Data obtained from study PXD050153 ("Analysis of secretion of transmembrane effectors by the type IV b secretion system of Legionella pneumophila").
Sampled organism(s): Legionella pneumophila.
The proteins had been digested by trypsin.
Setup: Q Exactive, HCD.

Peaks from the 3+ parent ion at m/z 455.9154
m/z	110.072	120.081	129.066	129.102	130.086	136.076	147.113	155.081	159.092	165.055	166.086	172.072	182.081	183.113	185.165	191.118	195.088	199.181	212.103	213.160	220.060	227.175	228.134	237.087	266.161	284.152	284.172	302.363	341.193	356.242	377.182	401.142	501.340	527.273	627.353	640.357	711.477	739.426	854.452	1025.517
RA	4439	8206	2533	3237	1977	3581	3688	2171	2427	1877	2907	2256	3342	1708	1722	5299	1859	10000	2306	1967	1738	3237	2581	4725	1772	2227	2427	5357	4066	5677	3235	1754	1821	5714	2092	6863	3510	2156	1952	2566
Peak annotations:
147.113: y1
284.172: y2
341.193: y3
527.273: y4
640.357: y5
739.426: y6
854.452: y7
1025.517: y9
227.175: b2
129.102: y1-H2O
130.086: y1-NH3
266.161: y2-H2O
199.181: a2
401.142: NGND internal
110.072: immonium H
159.092: immonium W
Proposed peptide: ILNGNDVLWGHK
Confidence: 0.99
Modified residues: none
Formula: C62H96N18O17
Calculated monoisotopic mass: 1364.7201 Da
Mass error: +3.1 ppm
Explained intensity: 44%
Neutral mass: 1364.724 Da